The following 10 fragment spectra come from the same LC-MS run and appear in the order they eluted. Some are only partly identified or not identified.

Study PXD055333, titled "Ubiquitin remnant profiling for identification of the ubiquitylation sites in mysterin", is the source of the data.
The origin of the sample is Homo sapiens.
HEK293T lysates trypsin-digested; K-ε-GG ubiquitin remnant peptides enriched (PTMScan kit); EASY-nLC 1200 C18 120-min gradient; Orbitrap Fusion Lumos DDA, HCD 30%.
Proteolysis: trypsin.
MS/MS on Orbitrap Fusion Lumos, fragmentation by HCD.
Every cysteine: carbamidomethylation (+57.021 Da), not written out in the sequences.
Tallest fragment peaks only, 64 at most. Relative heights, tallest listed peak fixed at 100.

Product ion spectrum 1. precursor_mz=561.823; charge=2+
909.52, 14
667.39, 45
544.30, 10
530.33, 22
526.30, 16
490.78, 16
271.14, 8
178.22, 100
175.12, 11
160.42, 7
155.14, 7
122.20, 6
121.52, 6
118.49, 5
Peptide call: AAAK(gg)HLIER (very high, 99%)
Explained peaks: 667.39 [y5], 530.33 [y4], 526.30 [y8²⁺], 490.78 [y7²⁺], 909.52 [y6], 175.12 [y1]

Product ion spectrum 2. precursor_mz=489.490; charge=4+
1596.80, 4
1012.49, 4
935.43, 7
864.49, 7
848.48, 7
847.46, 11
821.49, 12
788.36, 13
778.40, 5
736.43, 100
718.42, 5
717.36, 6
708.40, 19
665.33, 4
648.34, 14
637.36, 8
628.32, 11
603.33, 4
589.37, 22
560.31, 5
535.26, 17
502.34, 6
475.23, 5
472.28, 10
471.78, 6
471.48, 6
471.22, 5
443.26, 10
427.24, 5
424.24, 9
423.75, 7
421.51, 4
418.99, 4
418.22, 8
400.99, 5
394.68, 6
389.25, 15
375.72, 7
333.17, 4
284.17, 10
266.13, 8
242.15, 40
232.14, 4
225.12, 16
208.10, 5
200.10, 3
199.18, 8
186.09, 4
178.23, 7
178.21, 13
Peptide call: K(gg)AAHEALGQFCCALHK (high, 90%)
Explained peaks: 788.36 [y6], 628.32 [y5], 284.17 [y2], 418.22 [b7²⁺], 935.43 [y7], 394.68 [y6²⁺]

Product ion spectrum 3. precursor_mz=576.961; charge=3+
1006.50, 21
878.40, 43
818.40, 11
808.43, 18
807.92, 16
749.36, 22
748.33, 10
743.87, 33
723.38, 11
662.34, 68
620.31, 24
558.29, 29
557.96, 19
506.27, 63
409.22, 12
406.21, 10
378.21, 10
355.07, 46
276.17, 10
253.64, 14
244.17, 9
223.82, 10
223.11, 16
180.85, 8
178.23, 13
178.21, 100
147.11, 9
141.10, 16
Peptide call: K(gg)YGLFKEENPYAR (very high, 99%)
Explained peaks: 662.34 [y11²⁺], 506.27 [y4], 878.40 [y7], 743.87 [y12²⁺], 620.31 [y5], 749.36 [y6], 1006.50 [y8], 253.64 [y4²⁺], 409.22 [y3], 723.38 [b5], 378.21 [a2], 276.17 [internal-FK], 406.21 [b2]

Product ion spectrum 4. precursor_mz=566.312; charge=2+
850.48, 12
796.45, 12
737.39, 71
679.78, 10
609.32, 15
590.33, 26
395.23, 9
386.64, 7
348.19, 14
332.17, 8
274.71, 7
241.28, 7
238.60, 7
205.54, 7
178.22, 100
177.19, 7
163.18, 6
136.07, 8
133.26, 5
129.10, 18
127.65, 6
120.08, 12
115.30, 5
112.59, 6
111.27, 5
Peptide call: (pyro)-QGIIFK(gg)NSK (very high, 99%)
Explained peaks: 737.39 [y5], 590.33 [y4], 129.10 [y1-H2O], 348.19 [y3], 120.08 [imm F], 850.48 [y6], 395.23 [b4]

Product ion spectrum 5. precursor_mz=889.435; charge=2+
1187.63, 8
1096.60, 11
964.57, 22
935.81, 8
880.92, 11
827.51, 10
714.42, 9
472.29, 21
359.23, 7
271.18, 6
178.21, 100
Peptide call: GGFCNFMHLK(gg)PISR (high, 90%)
Explained peaks: 964.57 [y7], 472.29 [y4], 880.92 [p-NH3²⁺], 827.51 [y6], 714.42 [y5]

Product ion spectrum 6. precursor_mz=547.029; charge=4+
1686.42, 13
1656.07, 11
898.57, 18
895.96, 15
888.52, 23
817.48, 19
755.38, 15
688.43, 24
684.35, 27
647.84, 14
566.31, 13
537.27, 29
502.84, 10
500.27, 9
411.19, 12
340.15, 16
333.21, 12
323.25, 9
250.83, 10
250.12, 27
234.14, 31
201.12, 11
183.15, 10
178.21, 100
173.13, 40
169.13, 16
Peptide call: NYLHYSLYDQAEK(gg)LVSK (high, 90%)
Explained peaks: 234.14 [y2], 250.12 [a2], 688.43 [y5], 888.52 [y7], 817.48 [y6], 647.84 [y10²⁺], 566.31 [y9²⁺], 333.21 [y3]

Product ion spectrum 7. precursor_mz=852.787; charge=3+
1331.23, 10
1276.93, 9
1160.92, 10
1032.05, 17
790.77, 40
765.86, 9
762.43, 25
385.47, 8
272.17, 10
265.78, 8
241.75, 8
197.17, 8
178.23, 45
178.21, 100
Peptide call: GEPPLPEEDLSK(gg)LFKPPQPPAR (low, 40%); else GEPPLPEEDLSKLFK(gg)PPQPPAR (very low, 15%)
Too few site-determining ions to place the modification firmly.
Explained peaks under the best match: 790.77 [y20³⁺], 762.43 [y7], 1032.05 [y17²⁺]

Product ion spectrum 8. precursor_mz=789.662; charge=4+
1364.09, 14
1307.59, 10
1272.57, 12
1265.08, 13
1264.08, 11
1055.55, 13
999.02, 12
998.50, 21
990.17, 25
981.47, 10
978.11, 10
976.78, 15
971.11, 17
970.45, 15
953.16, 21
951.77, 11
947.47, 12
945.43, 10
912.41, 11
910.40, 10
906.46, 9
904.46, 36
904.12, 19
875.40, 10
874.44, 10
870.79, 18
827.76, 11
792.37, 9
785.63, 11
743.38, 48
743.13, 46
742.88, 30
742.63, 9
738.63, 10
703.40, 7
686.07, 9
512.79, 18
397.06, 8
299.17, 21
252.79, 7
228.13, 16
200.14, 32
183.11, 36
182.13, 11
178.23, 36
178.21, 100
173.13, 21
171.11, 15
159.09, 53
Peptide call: AVQFTEEKLGQAEK(gg)TELDAHLENLLSK (low, 45%); else AVQFTEEK(gg)LGQAEKTELDAHLENLLSK (very low, 10%)
Too few site-determining ions to place the modification firmly.
Explained peaks under the best match: 904.46 [y23³⁺ iso1], 299.17 [b3], 953.16 [y24³⁺], 904.12 [y23³⁺], 512.79 [y9²⁺], 171.11 [b2], 1055.55 [y18²⁺], 703.40 [y6]

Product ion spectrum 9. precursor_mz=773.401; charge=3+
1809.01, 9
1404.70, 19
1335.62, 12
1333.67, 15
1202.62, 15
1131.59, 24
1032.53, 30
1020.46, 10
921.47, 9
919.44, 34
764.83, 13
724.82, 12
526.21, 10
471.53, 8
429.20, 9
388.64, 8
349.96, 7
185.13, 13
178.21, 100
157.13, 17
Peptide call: ALEDITASIAMAVIQQK(gg)MDR (high, 90%)
Explained peaks: 919.44 [y6], 1032.53 [y7], 1131.59 [y8], 1404.70 [y11], 157.13 [a2], 1333.67 [y10], 1202.62 [y9], 185.13 [b2], 429.20 [b4]

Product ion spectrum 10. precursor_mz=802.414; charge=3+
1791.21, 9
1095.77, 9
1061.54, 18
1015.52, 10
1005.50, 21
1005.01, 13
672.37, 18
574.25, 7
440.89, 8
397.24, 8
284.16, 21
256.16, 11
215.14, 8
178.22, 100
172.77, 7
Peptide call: (ac)-AGILFEDIFDVKDIDPEGK(gg)K (low, 55%)
Explained peaks: 284.16 [b3], 1061.54 [y17²⁺], 672.37 [y5], 1005.01 [y16²⁺], 256.16 [a3], 1015.52 [y8], 397.24 [b4]